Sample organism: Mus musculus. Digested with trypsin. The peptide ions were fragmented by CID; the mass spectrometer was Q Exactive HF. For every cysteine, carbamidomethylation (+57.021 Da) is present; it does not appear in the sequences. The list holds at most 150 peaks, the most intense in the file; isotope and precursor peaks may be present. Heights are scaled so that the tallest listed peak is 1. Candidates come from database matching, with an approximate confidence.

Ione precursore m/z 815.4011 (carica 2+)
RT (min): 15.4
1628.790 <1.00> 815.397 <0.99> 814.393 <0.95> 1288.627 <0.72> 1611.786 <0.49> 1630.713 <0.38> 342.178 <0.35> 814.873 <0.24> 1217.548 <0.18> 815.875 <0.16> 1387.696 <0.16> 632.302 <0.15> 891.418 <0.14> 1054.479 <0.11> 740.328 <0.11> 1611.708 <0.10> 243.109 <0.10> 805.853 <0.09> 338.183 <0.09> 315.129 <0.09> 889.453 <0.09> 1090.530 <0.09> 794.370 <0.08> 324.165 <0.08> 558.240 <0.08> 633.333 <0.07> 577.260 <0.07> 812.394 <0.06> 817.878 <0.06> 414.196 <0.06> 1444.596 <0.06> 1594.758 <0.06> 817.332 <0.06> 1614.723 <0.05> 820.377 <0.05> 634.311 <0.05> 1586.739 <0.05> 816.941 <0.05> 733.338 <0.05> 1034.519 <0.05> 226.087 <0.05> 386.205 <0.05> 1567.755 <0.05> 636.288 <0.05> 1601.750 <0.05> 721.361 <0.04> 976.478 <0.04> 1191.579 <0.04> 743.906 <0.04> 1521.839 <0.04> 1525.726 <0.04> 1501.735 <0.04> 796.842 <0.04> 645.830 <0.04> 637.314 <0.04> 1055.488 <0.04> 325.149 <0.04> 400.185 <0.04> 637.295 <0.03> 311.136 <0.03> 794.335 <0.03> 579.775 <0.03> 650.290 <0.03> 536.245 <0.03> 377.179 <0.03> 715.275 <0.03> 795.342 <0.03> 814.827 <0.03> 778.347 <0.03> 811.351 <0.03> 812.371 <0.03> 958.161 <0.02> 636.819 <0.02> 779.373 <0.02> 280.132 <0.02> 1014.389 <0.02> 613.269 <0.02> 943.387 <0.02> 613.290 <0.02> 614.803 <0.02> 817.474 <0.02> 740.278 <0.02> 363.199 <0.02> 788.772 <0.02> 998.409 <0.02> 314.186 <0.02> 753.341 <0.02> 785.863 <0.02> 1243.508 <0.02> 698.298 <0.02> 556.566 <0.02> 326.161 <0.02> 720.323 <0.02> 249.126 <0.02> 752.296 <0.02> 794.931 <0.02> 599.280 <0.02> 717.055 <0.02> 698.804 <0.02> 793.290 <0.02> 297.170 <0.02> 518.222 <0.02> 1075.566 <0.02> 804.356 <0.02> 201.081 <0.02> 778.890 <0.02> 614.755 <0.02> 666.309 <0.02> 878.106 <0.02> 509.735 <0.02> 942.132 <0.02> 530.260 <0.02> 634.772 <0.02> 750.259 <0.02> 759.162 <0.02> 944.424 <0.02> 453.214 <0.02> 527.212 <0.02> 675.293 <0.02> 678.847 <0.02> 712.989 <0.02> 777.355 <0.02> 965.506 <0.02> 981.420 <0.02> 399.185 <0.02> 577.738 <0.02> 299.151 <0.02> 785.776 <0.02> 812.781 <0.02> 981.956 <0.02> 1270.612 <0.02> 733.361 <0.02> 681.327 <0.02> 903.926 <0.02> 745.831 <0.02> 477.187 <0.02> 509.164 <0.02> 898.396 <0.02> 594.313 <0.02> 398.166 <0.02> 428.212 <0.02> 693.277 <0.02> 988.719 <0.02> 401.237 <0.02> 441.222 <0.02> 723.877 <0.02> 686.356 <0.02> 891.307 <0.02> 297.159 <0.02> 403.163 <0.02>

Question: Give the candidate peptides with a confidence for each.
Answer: QNVPTGGSAPSPQAYR
Reliability: 99%
Other contenders: n/a

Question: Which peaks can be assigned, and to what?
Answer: y2 = 338.183; y6 = 721.361; y8 = 889.453; y9 = 976.478; y11 = 1090.530; y12 = 1191.579; y13 = 1288.627; y14 = 1387.696; y15 = 1501.735; b2 = 243.109; b3 = 342.178; b9 = 812.394; y13-H2O = 1270.612; b3-H2O = 324.165; b3-NH3 = 325.149; a3 = 314.186; int. PTGGS = 400.185

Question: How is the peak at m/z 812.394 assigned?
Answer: Peak at m/z 812.394, assigned b9: the first 9 residues (QNVPTGGSA), charge 1+.

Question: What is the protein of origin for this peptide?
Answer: Protein PRRC2B (Prrc2b, Q7TPM1), residues 1459 to 1474.

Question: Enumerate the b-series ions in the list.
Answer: b2, b3 and b9.

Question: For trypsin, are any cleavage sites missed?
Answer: Missed sites: 0.